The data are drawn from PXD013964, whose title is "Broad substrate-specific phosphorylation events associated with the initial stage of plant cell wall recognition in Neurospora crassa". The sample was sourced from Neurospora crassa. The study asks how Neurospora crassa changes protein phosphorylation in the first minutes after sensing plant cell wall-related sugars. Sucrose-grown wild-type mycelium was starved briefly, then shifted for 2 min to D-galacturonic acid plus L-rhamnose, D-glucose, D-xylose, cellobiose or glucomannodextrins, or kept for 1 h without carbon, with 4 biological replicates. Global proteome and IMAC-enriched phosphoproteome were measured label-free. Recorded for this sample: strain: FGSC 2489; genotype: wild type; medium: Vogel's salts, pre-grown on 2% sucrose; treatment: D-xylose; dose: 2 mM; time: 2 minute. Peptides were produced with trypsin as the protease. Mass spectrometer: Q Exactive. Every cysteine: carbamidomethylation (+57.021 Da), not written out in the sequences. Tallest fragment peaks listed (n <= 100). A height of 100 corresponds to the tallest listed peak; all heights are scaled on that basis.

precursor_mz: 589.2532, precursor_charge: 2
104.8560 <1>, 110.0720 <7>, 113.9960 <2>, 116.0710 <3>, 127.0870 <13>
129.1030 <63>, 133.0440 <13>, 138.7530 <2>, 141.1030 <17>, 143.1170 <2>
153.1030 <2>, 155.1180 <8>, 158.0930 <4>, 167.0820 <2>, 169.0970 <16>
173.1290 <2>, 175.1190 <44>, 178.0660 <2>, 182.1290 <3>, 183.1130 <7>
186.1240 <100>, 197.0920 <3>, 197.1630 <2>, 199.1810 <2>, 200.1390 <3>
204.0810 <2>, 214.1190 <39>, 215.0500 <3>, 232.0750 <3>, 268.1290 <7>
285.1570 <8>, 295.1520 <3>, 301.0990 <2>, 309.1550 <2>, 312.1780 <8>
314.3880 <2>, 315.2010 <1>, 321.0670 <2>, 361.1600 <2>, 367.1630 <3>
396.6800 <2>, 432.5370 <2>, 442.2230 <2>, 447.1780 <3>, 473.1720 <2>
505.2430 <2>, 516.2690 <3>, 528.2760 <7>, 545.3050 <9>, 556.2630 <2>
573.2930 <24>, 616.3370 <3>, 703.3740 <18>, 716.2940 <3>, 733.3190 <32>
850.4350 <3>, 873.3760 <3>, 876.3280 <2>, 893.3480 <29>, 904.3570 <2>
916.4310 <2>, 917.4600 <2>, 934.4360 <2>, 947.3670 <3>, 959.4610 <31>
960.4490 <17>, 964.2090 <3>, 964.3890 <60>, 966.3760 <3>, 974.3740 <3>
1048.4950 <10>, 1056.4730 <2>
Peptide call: NVACCGGFHR
Match confidence: confident, 99%
Mods: only the fixed ones
Error: +0.1 ppm
Bond coverage: 7 of 9
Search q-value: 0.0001
From protein: 4-amino-5-hydroxymethyl-2-methylpyrimidine phosphate synthase (nmt-1, A7UXC1)
Residues: 326-335
Organism: Neurospora crassa
Precursor neutral mass: 1176.492 Da
Assignments: 110.0720 H immonium | 133.0440 C(cam) immonium | 158.0930 y1-NH3 | 175.1190 y1 | 186.1240 a2 | 197.0920 b2-NH3 | 204.0810 AC-CO internal | 214.1190 b2 | 232.0750 AC internal | 268.1290 b3-NH3 | 285.1570 b3 | 295.1520 y2-NH3 | 312.1780 y2 | 321.0670 CC internal | 367.1630 y6²⁺ | 442.2230 y3-NH3 | 447.1780 y7²⁺ | 516.2690 y4 | 556.2630 y5-NH3 | 573.2930 y5 | 716.2940 y6-NH3 | 733.3190 y6 | 876.3280 y7-NH3 | 893.3480 y7 | 947.3670 y8-NH3 | 964.3890 y8